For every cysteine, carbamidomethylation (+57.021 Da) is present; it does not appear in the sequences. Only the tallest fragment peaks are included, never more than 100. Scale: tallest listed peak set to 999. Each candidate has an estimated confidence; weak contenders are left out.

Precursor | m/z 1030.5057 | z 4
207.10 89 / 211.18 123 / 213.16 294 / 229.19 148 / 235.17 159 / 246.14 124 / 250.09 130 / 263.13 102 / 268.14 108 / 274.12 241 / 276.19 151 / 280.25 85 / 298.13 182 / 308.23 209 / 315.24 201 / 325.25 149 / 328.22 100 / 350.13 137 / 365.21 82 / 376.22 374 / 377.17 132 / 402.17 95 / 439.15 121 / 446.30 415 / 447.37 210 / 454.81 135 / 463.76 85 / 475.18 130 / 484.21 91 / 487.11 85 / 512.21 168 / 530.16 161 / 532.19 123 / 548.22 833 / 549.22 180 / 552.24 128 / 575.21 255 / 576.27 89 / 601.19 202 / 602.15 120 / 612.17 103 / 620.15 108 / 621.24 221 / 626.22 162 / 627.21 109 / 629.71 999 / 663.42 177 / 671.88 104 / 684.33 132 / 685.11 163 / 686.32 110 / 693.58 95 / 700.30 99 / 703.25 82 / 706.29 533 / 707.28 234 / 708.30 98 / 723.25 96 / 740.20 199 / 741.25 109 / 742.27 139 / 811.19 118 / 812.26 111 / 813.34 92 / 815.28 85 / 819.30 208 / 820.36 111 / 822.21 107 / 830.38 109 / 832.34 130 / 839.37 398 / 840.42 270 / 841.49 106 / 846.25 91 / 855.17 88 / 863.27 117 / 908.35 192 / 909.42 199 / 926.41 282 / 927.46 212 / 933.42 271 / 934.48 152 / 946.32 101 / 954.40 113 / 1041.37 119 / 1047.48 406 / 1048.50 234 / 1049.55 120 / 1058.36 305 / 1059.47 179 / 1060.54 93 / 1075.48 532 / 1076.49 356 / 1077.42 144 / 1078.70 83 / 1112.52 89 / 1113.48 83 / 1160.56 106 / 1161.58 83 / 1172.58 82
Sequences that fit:
  VLYVNNENEPTSFDPPIGFNNVSWQPLNNIMEGLTR	very strong, 99%
Modifications: none; Mass error: +2.3 ppm; Bonds covered: 14 of 35; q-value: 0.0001; Species: Bacillus subtilis; Precursor neutral mass: 4117.994 Da; Order not shown by the fragments: V1-L2, N8-E9, P10-P26, G33-L34, T35-R36
Annotation: 706.29 -> y6 | 1075.48 -> b9 | 446.30 -> y4 | 1047.48 -> y9 | 376.22 -> b3 | 1076.49 -> b9 isotope | 213.16 -> b2 | 933.42 -> y8 | 575.21 -> y5 | 1048.50 -> y9 isotope | 707.28 -> y6 isotope | 819.30 -> y7 | 934.48 -> y8 isotope | 276.19 -> y2 | 377.17 -> b3 isotope | 832.34 -> b7 | 475.18 -> b4 | 820.36 -> y7 isotope | 1160.56 -> y10 | 576.27 -> y5 isotope | 1161.58 -> y10 isotope | 1172.58 -> b10 or b21-H2O++ | 703.25 -> b6

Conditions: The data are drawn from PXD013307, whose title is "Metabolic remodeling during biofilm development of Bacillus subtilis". Sampled organism(s): Bacillus subtilis subsp. subtilis NCIB 3610 = ATCC 6051 = DSM 10. Recorded for this sample: strain: NCIB 3610; material: pellicle biofilm cells; time: 28 h. Proteins were digested with trypsin. Fragmentation: HCD. Low-resolution MS/MS; allow 0.5 m/z on fragment masses.